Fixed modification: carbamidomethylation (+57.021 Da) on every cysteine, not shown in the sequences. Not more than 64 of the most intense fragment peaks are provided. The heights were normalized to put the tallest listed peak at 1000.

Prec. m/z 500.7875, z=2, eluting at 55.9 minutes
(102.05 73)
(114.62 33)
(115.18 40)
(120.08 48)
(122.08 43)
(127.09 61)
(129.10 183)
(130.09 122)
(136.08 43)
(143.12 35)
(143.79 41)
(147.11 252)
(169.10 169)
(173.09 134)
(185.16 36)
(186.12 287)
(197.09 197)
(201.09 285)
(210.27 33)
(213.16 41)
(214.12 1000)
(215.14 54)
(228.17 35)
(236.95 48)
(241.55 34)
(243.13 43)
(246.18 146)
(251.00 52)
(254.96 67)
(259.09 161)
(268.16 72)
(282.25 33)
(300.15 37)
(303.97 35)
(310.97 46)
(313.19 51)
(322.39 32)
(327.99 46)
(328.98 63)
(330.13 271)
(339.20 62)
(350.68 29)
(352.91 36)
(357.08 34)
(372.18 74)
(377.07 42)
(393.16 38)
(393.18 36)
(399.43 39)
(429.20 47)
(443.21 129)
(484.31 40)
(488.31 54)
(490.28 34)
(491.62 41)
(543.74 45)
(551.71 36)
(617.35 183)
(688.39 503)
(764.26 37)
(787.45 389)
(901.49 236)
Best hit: VNVAEELVK [99%]
Modifications: none | Elemental formula: C44H77N11O15 | Monoisotopic mass: 999.5601 Da | Measured neutral mass: 999.560 Da | Residues whose order the peaks leave open: E6-L7
Annotated peaks:
- 102.05: E immonium
- 129.10: y1-H2O
- 130.09: y1-NH3
- 147.11: y1
- 173.09: internal AE-CO
- 185.16: internal LV-CO
- 186.12: a2
- 197.09: b2-NH3
- 201.09: internal AE
- 213.16: internal LV
- 214.12: b2
- 215.14: internal EL-CO
- 228.17: y2-H2O
- 243.13: internal EL
- 246.18: y2
- 259.09: internal EE
- 300.15: internal VAE
- 313.19: b3
- 330.13: internal AEE
- 372.18: internal EEL
- 429.20: internal VAEE
- 443.21: internal AEEL
- 488.31: y4
- 617.35: y5
- 688.39: y6
- 787.45: y7
- 901.49: y8

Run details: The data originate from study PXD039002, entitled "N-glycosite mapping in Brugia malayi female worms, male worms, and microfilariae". Taxon: Brugia malayi. Sample conditions: material: whole worms; time: adult female; treatment: PNGase F deglycosylation in 18O water; extract: total tryptic peptides (no enrichment). Peptides were generated by digestion with trypsin. Instrument: Q Exactive; fragmentation: HCD.